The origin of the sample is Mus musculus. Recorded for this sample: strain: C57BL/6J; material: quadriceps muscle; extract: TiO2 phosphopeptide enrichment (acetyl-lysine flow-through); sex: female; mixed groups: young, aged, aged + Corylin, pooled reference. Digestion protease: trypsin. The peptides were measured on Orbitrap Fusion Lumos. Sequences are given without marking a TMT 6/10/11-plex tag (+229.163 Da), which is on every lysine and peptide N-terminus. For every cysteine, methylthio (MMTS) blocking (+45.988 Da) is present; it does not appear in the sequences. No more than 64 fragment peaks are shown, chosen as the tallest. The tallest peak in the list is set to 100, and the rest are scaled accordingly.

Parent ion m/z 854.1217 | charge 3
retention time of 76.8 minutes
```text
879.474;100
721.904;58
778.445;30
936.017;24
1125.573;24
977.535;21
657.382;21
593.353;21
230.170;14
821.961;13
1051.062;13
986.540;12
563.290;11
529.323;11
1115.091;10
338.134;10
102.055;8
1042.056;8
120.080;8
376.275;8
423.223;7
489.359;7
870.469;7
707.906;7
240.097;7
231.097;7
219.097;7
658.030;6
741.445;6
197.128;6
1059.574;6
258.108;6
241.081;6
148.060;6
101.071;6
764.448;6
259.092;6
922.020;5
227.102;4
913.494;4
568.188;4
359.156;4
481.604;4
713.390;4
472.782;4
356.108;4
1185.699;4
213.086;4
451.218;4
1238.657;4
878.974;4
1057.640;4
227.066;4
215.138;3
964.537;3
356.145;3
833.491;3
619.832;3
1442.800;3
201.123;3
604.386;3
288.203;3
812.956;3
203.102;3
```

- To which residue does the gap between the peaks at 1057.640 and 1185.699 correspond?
  Here the gap is 128.059, a match for glutamine (Q) with its residue mass of 128.059.

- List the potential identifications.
  ENKNLQQEISDLTEQIAE
Chance of being right: 0.99

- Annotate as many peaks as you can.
  b11^2+ 879.47
b8^2+ 721.90
b9^2+ 778.45
b12^2+ 936.02
b13-H2O^2+ 977.54
b7^2+ 657.38
b6^2+ 593.35
cleaved tag 230.17
b10^2+ 821.96
b14^2+ 1051.06
b13^2+ 986.54
b5^2+ 529.32
b15^2+ 1115.09
imm. E 102.06
b14-H2O^2+ 1042.06
b11-H2O^2+ 870.47
QE-H2O internal 240.10
TE internal 231.10
y2 219.10
LT-H2O internal 197.13
QE internal 258.11
y1 148.06
imm. Q 101.07
TEQ internal 359.16
b8-NH3^2+ 713.39
b4^2+ 472.78
b6 1185.70
TE-H2O internal 213.09
b5 1057.64
LT internal 215.14
b8 1442.80
IS internal 201.12
b10-H2O^2+ 812.96
TE-CO internal 203.10

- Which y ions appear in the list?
  y1 and y2.